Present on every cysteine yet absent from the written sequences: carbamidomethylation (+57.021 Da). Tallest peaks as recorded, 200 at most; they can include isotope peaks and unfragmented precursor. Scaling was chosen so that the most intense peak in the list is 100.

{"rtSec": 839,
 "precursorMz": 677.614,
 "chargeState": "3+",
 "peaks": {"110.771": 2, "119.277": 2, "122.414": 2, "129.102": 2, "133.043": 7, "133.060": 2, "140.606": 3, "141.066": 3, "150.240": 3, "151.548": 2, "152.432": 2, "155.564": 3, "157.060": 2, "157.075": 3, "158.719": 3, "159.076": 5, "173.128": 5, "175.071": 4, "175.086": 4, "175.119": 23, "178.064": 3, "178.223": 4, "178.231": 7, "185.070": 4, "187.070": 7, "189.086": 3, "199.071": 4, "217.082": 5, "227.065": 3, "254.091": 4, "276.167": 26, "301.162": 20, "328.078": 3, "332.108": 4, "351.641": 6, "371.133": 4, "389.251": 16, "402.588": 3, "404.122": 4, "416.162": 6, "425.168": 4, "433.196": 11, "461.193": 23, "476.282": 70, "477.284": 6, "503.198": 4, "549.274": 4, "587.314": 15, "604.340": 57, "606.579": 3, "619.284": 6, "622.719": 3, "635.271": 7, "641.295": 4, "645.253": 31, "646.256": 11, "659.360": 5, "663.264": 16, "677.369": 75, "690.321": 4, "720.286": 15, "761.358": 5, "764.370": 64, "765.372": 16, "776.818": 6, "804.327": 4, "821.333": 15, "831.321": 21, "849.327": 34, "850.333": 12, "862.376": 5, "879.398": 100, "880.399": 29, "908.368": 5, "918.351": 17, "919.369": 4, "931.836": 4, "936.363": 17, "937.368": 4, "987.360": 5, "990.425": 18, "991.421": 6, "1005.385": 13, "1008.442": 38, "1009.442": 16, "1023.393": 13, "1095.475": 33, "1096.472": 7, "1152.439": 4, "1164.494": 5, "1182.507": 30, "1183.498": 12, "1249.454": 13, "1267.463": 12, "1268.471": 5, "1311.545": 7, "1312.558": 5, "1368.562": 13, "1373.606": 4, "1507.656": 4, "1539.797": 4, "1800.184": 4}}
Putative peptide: GSRCW(ox)GESSEDCQSLTR
Assignment confidence: probable
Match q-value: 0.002
Assigned peaks: 175.119 (y1 +R) | 276.167 (y2 +T) | 389.251 (y3 +L) | 476.282 (y4 +S) | 604.340 (y5 +Q) | 764.370 (y6 +C) | 879.398 (y7 +D) | 1008.442 (y8 +E) | 1095.475 (y9 +S) | 1182.507 (y10 +S) | 1311.545 (y11 +E) | 1368.562 (y12 +G) | 301.162 (b3 +GSR) | 461.193 (b4 +C) | 663.264 (b5 +W(ox)) | 720.286 (b6 +G) | 849.327 (b7 +E) | 425.168 (b7²⁺) | 936.363 (b8 +S) | 1023.393 (b9 +S) | 1152.439 (b10 +E) | 1267.463 (b11 +D) | 587.314 (y5-NH3) | 862.376 (y7-NH3) | 990.425 (y8-H2O) | 1164.494 (y10-H2O) | 776.818 (y13-H2O²⁺) | 645.253 (b5-H2O) | 351.641 (b6-H2O²⁺) | 831.321 (b7-H2O) | 416.162 (b7-H2O²⁺) | 918.351 (b8-H2O) | 1005.385 (b9-H2O) | 503.198 (b9-H2O²⁺) | 1249.454 (b11-H2O) | 433.196 (a4) | 635.271 (a5) | 821.333 (a7) | 908.368 (a8) | 157.060 (internal SS-H2O) | 159.076 (internal GE-CO) | 175.071 (internal SS) | 187.070 (internal GE) | 189.086 (internal ES-CO) | 199.071 (internal ES-H2O) | 217.082 (internal ES) | 332.108 (internal SED) | 404.122 (internal DCQ) | 133.043 (imm(C(cam))) | 477.284 (y4 M+1) | 646.256 (b5-H2O M+1) | 765.372 (y6 M+1) | 850.333 (b7 M+1) | 880.399 (y7 M+1) | 937.368 (b8 M+1) | 991.421 (y8-H2O M+1) | 1009.442 (y8 M+1) | 1096.472 (y9 M+1) | 1268.471 (b11 M+1) | 1312.558 (y11 M+1)

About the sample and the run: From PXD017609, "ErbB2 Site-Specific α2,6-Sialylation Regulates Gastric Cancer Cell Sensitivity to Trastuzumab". Sample organism: Homo sapiens. The sample: material: ErbB2 immunoprecipitate, gel band. The protease here was trypsin. Fragment spectra were generated by HCD and measured on Orbitrap Fusion.